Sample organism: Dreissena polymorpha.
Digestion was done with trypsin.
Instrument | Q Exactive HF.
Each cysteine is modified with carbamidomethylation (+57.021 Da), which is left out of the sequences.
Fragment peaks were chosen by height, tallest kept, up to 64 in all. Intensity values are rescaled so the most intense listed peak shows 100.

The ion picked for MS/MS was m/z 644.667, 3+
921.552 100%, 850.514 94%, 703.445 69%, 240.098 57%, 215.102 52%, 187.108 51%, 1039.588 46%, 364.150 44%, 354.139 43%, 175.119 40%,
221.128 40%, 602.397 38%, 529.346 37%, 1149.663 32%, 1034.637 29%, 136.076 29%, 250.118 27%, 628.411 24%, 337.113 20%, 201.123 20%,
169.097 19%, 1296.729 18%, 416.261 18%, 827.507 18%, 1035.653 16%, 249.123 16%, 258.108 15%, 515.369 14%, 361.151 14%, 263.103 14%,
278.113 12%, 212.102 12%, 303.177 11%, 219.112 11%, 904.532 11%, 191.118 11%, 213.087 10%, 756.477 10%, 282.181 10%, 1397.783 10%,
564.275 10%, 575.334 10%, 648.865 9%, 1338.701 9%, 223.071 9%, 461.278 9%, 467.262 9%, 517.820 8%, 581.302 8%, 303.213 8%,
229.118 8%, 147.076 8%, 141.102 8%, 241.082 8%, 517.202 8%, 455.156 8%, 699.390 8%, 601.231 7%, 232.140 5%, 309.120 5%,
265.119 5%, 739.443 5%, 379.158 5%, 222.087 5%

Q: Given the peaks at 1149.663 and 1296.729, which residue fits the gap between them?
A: A residue mass of 147.068, that of phenylalanine (F), matches the observed gap of 147.066.

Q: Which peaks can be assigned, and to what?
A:
ion	m/z
y1	175.119
y2	303.213
y4	515.369
y5	602.397
y6	703.445
y7	850.514
y8	921.552
y8++	461.278
y9	1034.637
y9++	517.820
y10	1149.663
y10++	575.334
y11	1296.729
y11++	648.865
y12	1397.783
y12++	699.390
b2	258.108
y8-NH3	904.532
b2-H2O	240.098
b2-NH3	241.082
b3-H2O	354.139
b4-H2O	517.202
SV-H2O internal	169.097
SV internal	187.108
AF-CO internal	191.118
DI-CO internal	201.123
AF internal	219.112
TF-CO internal	221.128
DI internal	229.118
TF internal	249.123
NY-CO internal	250.118
FD internal	263.103
YT internal	265.119
NY internal	278.113
NYT-H2O internal	361.151
TFD internal	364.150
NYT internal	379.158
immonium Y	136.076

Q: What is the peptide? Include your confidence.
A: EQNYTFDIAFTSVLKR
Match confidence: 99%

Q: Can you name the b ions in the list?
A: b2.

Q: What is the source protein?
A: Phosphoglycerate mutase (DPMN_164016, A0A9D4ESX3), residues 48 to 63.